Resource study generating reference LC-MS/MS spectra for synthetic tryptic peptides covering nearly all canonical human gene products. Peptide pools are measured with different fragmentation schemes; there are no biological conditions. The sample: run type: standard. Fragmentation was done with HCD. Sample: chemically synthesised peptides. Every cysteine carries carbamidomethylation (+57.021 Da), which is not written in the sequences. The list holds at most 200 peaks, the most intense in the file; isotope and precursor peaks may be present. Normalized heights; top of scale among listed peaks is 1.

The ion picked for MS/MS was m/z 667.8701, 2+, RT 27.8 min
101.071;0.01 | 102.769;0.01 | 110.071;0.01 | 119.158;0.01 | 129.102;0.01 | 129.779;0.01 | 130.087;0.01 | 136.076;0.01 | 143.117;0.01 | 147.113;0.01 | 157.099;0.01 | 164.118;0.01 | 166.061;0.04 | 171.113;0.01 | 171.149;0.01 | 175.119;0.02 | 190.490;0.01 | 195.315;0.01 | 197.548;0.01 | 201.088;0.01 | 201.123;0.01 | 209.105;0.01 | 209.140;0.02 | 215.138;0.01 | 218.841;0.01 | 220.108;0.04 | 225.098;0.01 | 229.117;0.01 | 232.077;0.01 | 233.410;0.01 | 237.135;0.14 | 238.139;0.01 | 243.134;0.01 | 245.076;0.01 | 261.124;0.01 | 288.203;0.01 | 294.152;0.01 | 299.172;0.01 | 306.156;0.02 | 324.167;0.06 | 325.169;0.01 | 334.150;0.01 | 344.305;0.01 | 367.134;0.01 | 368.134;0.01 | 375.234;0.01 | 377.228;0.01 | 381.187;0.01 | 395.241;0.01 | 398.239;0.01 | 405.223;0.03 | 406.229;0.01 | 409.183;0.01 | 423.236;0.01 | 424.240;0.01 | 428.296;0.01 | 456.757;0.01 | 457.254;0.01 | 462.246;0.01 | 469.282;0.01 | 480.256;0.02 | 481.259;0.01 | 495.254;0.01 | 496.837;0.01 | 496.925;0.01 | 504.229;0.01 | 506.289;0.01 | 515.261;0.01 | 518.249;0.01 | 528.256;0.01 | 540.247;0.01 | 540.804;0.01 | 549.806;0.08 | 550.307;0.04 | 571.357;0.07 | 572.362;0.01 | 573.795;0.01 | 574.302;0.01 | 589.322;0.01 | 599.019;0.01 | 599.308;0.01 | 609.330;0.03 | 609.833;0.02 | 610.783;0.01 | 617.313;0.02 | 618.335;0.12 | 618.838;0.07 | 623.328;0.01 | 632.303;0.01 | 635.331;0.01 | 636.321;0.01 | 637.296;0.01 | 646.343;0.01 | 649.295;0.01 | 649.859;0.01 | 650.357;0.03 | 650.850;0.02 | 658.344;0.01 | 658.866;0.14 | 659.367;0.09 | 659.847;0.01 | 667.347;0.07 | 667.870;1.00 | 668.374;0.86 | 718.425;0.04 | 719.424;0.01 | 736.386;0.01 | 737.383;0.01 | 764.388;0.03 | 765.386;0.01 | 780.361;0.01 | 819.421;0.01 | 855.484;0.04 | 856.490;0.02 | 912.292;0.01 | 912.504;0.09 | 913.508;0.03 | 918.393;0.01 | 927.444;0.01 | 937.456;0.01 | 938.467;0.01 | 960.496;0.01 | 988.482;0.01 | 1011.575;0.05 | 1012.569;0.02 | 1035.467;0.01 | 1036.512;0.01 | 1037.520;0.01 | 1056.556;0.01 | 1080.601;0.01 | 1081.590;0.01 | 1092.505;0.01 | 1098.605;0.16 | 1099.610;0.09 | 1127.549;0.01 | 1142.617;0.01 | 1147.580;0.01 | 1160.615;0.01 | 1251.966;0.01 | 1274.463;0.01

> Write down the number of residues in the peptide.
The peptide has 12 residues.

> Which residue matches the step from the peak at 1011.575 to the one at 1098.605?
A difference of 87.030 is observed; it matches serine (S), residue mass 87.032.

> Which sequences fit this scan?
VHSVGHFPVSIR (prob. 99%)

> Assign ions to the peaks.
immonium H (110.071); internal VG-CO (129.102); internal VG (157.099); y1+ (175.119); internal SI (201.123); a2+ (209.140); internal HS (225.098); b2+ (237.135); b2+ isotope (238.139); y2+ (288.203); b3-H2O+ (306.156); b3+ (324.167); b3+ isotope (325.169); y3+ (375.234); internal HSVG (381.187); a4+ (395.241); b4-H2O+ (405.223); b4-H2O+ isotope (406.229); b4+ (423.236); b4+ isotope (424.240); y8++ (456.757); b5-H2O+ (462.246); b5+ (480.256); internal HFPV (481.259); y9++ (506.289); y10-H2O++ (540.804); y10++ (549.806); y10++ isotope (550.307); y5+ (571.357); y5+ isotope (572.362); a6+ (589.322); b6-H2O+ (599.308); y11-H2O++ (609.330); y11-H2O++ isotope (609.833); b6+ (617.313); y11++ (618.335); y11++ isotope (618.838); prec-H2O++ (658.866); prec-H2O++ isotope (659.367); prec++ (667.870); prec++ isotope (668.374); y6+ (718.425); y6+ isotope (719.424); a7+ (736.386); a7+ isotope (737.383); b7+ (764.388); b7+ isotope (765.386); y7+ (855.484); y7+ isotope (856.490); y8+ (912.504); y8+ isotope (913.508); b9+ (960.496); y9+ (1011.575); y9+ isotope (1012.569); y10-H2O+ (1080.601); y10+ (1098.605); y10+ isotope (1099.610); b11-H2O+ (1142.617); b11+ (1160.615)

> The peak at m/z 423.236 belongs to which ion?
m/z 423.236 corresponds to b4+, i.e. the first 4 residues (VHSV), charge 1+.